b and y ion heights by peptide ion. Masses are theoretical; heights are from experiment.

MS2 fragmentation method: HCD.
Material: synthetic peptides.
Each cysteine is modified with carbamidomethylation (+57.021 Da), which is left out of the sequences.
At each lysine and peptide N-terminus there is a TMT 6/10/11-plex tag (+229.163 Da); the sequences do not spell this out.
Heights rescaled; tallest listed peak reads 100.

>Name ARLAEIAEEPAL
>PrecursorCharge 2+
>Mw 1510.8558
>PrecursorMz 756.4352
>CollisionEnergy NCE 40
m/z | int (%) | Ion
132.102 | 12 | y1
203.139 | 35 | y2
300.192 | 70 | y3
301.207 | 20 | b1
442.282 | 40 | b6^2
457.308 | 22 | b2
477.800 | 66 | b7^2
542.322 | 100 | b8^2
606.843 | 61 | b9^2
641.430 | 7 | b4
655.369 | 20 | b10^2
770.472 | 54 | b5
883.556 | 16 | b6
954.593 | 25 | b7
1083.636 | 47 | b8
1212.679 | 30 | b9
$$$$

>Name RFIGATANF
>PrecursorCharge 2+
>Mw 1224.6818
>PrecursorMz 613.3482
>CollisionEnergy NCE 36
m/z | int (%) | Ion
166.086 | 45 | y1
280.129 | 31 | y2
352.226 | 12 | b4^2
386.271 | 28 | b1
387.745 | 27 | b5^2
438.269 | 100 | b6^2
473.787 | 84 | b7^2
530.809 | 91 | b8^2
533.340 | 12 | b2
646.424 | 10 | b3
703.445 | 18 | b4
774.482 | 36 | b5
875.530 | 68 | b6
946.567 | 44 | b7
1060.610 | 26 | b8
$$$$

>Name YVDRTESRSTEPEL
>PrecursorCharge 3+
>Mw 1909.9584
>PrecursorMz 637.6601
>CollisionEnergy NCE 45
m/z | int (%) | Ion
132.102 | 28 | y1
261.145 | 9 | y2
358.197 | 45 | y3
382.219 | 28 | b4^2
393.234 | 79 | b1
432.742 | 6 | b5^2
492.302 | 50 | b2
497.264 | 30 | b6^2
540.780 | 16 | b7^2
574.775 | 5 | y10^2
607.329 | 100 | b3
618.830 | 4 | b8^2
652.826 | 11 | y11^2
759.873 | 10 | y13^2
918.453 | 10 | y8
1047.495 | 6 | y9
1148.543 | 9 | y10
$$$$

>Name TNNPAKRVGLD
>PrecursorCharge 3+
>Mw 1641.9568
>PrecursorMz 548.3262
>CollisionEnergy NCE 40
m/z | int (%) | Ion
134.045 | 5 | y1
247.129 | 8 | y2
304.150 | 4 | y3
331.218 | 24 | b1
445.261 | 45 | b2
458.793 | 4 | y6^2
494.311 | 8 | y7^2
542.829 | 82 | b6^2
559.304 | 100 | b3
599.859 | 26 | y9^2
656.880 | 24 | y10^2
698.925 | 7 | b9^2
727.394 | 13 | b5
916.578 | 4 | y6
1084.668 | 7 | y8
$$$$

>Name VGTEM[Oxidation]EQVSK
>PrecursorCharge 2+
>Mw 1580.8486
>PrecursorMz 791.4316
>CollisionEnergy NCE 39
m/z | int (%) | Ion
329.239 | 79 | b1
376.276 | 62 | y1
386.260 | 29 | b2
463.308 | 100 | y2
487.308 | 33 | b3
562.376 | 38 | y3
616.350 | 50 | b4
690.435 | 33 | y4
819.477 | 17 | y5
1253.625 | 4 | y9
$$$$

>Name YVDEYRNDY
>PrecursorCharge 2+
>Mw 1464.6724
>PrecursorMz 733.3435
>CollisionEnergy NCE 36
m/z | int (%) | Ion
182.081 | 5 | y1
297.108 | 5 | y2
393.234 | 34 | b1
411.151 | 2 | y3
492.302 | 19 | b2
528.272 | 19 | b6^2
567.252 | 19 | y4
585.293 | 9 | b7^2
607.329 | 100 | b3
642.807 | 50 | b8^2
730.315 | 43 | y5
736.371 | 82 | b4
859.358 | 51 | y6
899.435 | 21 | b5
974.385 | 11 | y7
1073.453 | 20 | y8
$$$$

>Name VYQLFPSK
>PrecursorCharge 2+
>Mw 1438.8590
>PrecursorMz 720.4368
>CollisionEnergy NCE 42
m/z | int (%) | Ion
329.239 | 73 | b1
376.276 | 34 | y1
463.308 | 14 | y2
492.302 | 43 | b2
560.361 | 100 | y3
620.361 | 73 | b3
707.429 | 28 | y4
733.445 | 31 | b4
820.513 | 7 | y5
880.513 | 10 | b5
948.572 | 2 | y6
1111.635 | 3 | y7
$$$$